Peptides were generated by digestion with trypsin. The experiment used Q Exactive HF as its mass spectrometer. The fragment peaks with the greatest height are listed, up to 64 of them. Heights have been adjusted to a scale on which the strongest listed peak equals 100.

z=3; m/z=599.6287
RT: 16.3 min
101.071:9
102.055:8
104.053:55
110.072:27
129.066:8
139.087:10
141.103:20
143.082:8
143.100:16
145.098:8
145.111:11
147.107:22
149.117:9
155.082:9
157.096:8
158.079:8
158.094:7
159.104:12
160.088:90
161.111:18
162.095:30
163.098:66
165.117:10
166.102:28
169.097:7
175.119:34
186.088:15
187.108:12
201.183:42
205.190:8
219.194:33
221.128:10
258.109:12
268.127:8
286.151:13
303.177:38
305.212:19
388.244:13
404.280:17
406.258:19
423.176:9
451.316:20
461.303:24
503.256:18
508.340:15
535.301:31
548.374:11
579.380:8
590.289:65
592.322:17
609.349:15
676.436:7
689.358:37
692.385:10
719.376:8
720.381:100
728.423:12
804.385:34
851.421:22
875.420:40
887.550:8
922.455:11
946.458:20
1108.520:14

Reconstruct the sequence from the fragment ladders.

The precursor is at m/z 599.6287, its charge is 3+, and its neutral mass is 1795.864 Da.

y ions: C-terminus first, starting mass water plus a proton (19.018):
y1 175.119: +156.101 = R
y2 303.177: +128.058 = Q
y4 503.256: +200.079 = a gap, perhaps A + E, or C + P
y5 590.289: +87.033 = S
y6 689.358: +99.069 = V
y7 804.385: +115.027 = D
y8 875.420: +71.035 = A
y9 946.458: +71.038 = A
Taking the last y ion from MH+ leaves 850.41 = an unresolved gap

The b series goes from the N-terminus, and its starting value is a proton (1.007):
b1 406.258: +405.251 = T with the terminal +304.21
b2 535.301: +129.043 = E
b3 592.322: +57.021 = G
b4 720.381: +128.059 = Q
b5 851.421: +131.040 = M
b6 922.455: +71.034 = A
b 1108.520: +186.065 = a gap, perhaps W, or A + D, or E + G

Result: [iTRAQ8plex]-TEGQMAADVS<200.079>QR, incomplete where a mass is shown.

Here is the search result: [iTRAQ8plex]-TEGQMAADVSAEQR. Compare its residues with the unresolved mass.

200.079 Da is AE, whose residues add up to 200.080.
Its calculated mass is 1795.868 Da, and the precursor gives 1795.864.

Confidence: near certain, 99%
Annotated peaks: Imm-Q (101.071), Imm-E (102.055), Imm-M (104.053), int(AA) (143.082), y1-NH3+ (158.094), int(VS-H2O) (169.097), y1+ (175.119), int(GQ) (186.088), int(VS) (187.108), int(EQ) (258.109), y2-NH3+ (286.151), y2+ (303.177), tag ion (305.212), b1+ (406.258), y4+ (503.256), b2+ (535.301), y5+ (590.289), b3+ (592.322), y6+ (689.358), a4+ (692.385), b4+ (720.381), y7+ (804.385), b5+ (851.421), y8+ (875.420), b6+ (922.455), y9+ (946.458), b8+ (1108.520)